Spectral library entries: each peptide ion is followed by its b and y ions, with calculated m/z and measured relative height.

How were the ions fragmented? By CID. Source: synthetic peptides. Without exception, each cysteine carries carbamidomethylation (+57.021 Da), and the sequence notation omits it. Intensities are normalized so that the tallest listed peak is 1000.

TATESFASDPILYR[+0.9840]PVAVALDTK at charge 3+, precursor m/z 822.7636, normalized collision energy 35
359.211; 10 y(7)^2
363.187; 50 y(3)
403.182; 30 b(4)
457.271; 110 y(9)^2
476.271; 40 y(4)
535.814; 20 y(10)^2
547.309; 70 y(5)
637.283; 110 b(6)
646.377; 90 y(6)
673.888; 80 y(12)^2
708.320; 50 b(7)
717.414; 60 y(7)
777.378; 100 b(14)^2
778.956; 50 y(14)^2
795.352; 50 b(8)
836.469; 10 y(15)^2
875.438; 30 b(16)^2
879.985; 20 y(16)^2
910.379; 80 b(9)
910.957; 40 b(17)^2
913.535; 1000 y(9)
915.504; 110 y(17)^2
960.491; 40 b(18)^2
989.038; 20 y(18)^2
996.010; 40 b(19)^2
1007.432; 40 b(10)
1032.554; 90 y(19)^2
1052.552; 10 b(20)^2
1070.620; 90 y(10)
1097.076; 10 y(20)^2
1110.065; 50 b(21)^2
1120.516; 150 b(11)
1160.589; 40 b(22)^2
1183.118; 10 y(22)^2
1233.600; 320 b(12)
1396.663; 90 b(13)
1553.748; 30 b(14)

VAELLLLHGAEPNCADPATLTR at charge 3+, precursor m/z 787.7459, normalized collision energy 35
329.698; 10 y(6)^2
389.251; 10 y(3)
490.298; 10 y(4)
526.324; 10 b(5)
559.767; 30 y(10)^2
573.830; 20 b(11)^2
608.293; 1000 y(11)^2
622.356; 10 b(12)^2
639.408; 20 b(6)
658.388; 170 y(6)
672.814; 100 y(12)^2
679.377; 10 b(13)^2
736.844; 30 y(14)^2
752.492; 30 b(7)
759.393; 80 b(14)^2
773.415; 100 y(7)
805.373; 40 y(15)^2
844.452; 80 y(8)
852.425; 40 b(16)^2
861.915; 30 y(16)^2
889.551; 20 b(8)
918.457; 50 y(17)^2
936.470; 10 b(18)^2
974.999; 30 y(18)^2
1004.483; 30 y(9)
1017.609; 90 b(10)
1031.541; 10 y(19)^2
1094.059; 20 b(21)^2
1096.062; 20 y(20)^2
1146.652; 470 b(11)
1215.579; 20 y(11)

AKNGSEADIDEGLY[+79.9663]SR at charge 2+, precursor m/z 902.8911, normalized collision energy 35
262.151; 30 y(2)
314.182; 50 b(3)
371.204; 50 b(4)
387.175; 10 b(8)^2
443.717; 40 b(9)^2
458.236; 30 b(5)
501.230; 30 b(10)^2
505.181; 380 y(3)
516.724; 20 y(8)^2
574.237; 120 y(9)^2
587.278; 140 b(6)
594.262; 50 b(12)^2
609.756; 70 y(10)^2
618.265; 220 y(4)
650.804; 80 b(13)^2
658.315; 260 b(7)
674.277; 60 y(11)^2
675.286; 660 y(5)
717.793; 240 y(12)^2
746.304; 310 y(13)^2
772.319; 770 b(14)^2
773.342; 570 b(8)
803.325; 170 y(14)^2
804.329; 500 y(6)
815.835; 170 b(15)^2
867.373; 520 y(15)^2
886.427; 650 b(9)
919.356; 730 y(7)
1001.453; 740 b(10)
1032.440; 1000 y(8)
1130.496; 320 b(11)
1147.467; 540 y(9)
1187.517; 120 b(12)
1218.504; 620 y(10)
1300.602; 160 b(13)
1347.546; 100 y(11)
1434.578; 120 y(12)
1491.600; 260 y(13)
1543.631; 70 b(14)
1605.643; 240 y(14)
1630.663; 80 b(15)

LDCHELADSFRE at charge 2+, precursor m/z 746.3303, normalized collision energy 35
229.118; 20 b(2)
304.162; 20 y(2)
384.671; 20 b(6)^2
389.149; 50 b(3)
451.230; 40 y(3)
526.208; 100 b(4)
538.262; 530 y(4)
552.259; 160 y(9)^2
594.753; 50 b(10)^2
632.275; 1000 y(10)^2
653.289; 270 y(5)
655.250; 380 b(5)
672.804; 160 b(11)^2
689.788; 140 y(11)^2
724.326; 480 y(6)
768.334; 190 b(6)
837.410; 450 y(7)
839.372; 190 b(7)
954.399; 320 b(8)
966.453; 440 y(8)
1041.431; 30 b(9)
1103.512; 180 y(9)
1188.499; 30 b(10)
1263.542; 20 y(10)

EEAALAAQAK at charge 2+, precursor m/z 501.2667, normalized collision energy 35
218.150; 40 y(2)
259.092; 30 b(2)
330.130; 20 b(3)
336.706; 10 y(7)^2
346.208; 80 y(3)
372.224; 50 y(8)^2
401.167; 30 b(4)
417.246; 500 y(4)
488.283; 1000 y(5)
514.251; 30 b(5)
585.288; 30 b(6)
601.367; 470 y(6)
656.325; 20 b(7)
672.404; 100 y(7)
743.441; 120 y(8)

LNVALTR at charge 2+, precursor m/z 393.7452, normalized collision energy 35
175.119; 120 y(1)
228.134; 780 b(2)
276.167; 160 y(2)
280.182; 30 y(5)^2
327.203; 470 b(3)
337.203; 20 y(6)^2
389.251; 230 y(3)
398.240; 20 b(4)
460.288; 1000 y(4)
511.324; 70 b(5)
559.356; 950 y(5)
612.372; 20 b(6)
673.399; 100 y(6)

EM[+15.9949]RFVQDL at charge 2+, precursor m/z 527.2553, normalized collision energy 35
247.129; 780 y(2)
277.085; 30 b(2)
340.165; 70 b(5)^2
375.187; 450 y(3)
389.216; 20 y(6)^2
404.195; 210 b(6)^2
433.186; 90 b(3)
461.708; 1000 b(7)^2
462.734; 250 y(7)^2
474.256; 120 y(4)
580.255; 70 b(4)
621.324; 60 y(5)
679.323; 390 b(5)
777.425; 80 y(6)
807.382; 510 b(6)
922.409; 70 b(7)
924.461; 10 y(7)

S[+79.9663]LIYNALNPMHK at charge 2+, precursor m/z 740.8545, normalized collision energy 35
281.090; 50 b(2)
284.172; 80 y(2)
394.174; 500 b(3)
405.718; 10 y(7)^2
415.212; 40 y(3)
462.740; 60 y(8)^2
512.265; 1000 y(4)
544.271; 220 y(9)^2
557.237; 70 b(4)
600.813; 530 y(10)^2
626.308; 520 y(5)
657.355; 220 y(11)^2
667.802; 70 b(11)^2
671.280; 50 b(5)
810.429; 330 y(7)
855.401; 50 b(7)
924.472; 500 y(8)
969.444; 90 b(8)
1087.535; 1000 y(9)
1200.619; 30 y(10)
1334.596; 100 b(11)

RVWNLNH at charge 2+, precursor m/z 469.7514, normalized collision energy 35
156.077; 360 y(1)
256.177; 40 b(2)
270.120; 130 y(2)
342.167; 10 y(5)^2
383.204; 60 y(3)
392.217; 20 b(6)^2
442.256; 120 b(3)
497.247; 40 y(4)
556.299; 140 b(4)
669.383; 330 b(5)
683.326; 40 y(5)
782.394; 50 y(6)
783.426; 1000 b(6)

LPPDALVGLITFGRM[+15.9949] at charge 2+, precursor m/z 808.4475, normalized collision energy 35
322.154; 20 y(2)
379.176; 80 y(3)
423.224; 30 b(4)
427.234; 20 y(7)^2
455.744; 10 y(8)^2
494.261; 90 b(5)
526.244; 140 y(4)
597.339; 10 y(11)^2
607.345; 160 b(6)
627.292; 320 y(5)
654.853; 20 y(12)^2
703.379; 140 y(13)^2
706.413; 380 b(7)
725.924; 250 b(14)^2
740.376; 210 y(6)
751.905; 1000 y(14)^2
763.435; 100 b(8)
853.460; 110 y(7)
876.519; 190 b(9)
910.482; 570 y(8)
989.603; 230 b(10)
1009.550; 240 y(9)
1090.651; 80 b(11)
1122.634; 120 y(10)
1193.671; 90 y(11)
1237.719; 70 b(12)
1294.741; 500 b(13)
1405.751; 290 y(13)
1450.842; 30 b(14)

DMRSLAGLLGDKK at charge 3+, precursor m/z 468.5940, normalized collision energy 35
147.113; 50 y(1)
224.132; 13 y(4)^2
275.208; 788 y(2)
280.674; 200 y(5)^2
302.150; 13 b(5)^2
337.668; 88 b(6)^2
365.727; 138 y(7)^2
366.179; 88 b(7)^2
390.235; 62 y(3)
401.245; 150 y(8)^2
403.176; 50 b(3)
422.721; 413 b(8)^2
447.256; 1000 y(4)
479.263; 188 b(9)^2
490.208; 25 b(4)
501.303; 25 y(10)^2
507.774; 138 b(10)^2
560.340; 687 y(5)
565.287; 338 b(11)^2
579.354; 50 y(11)^2
603.292; 563 b(5)
629.335; 38 b(12)^2
673.424; 50 y(6)
674.329; 237 b(6)
730.446; 163 y(7)
731.350; 438 b(7)
801.483; 38 y(8)
844.435; 775 b(8)
957.519; 25 b(9)
1129.567; 25 b(11)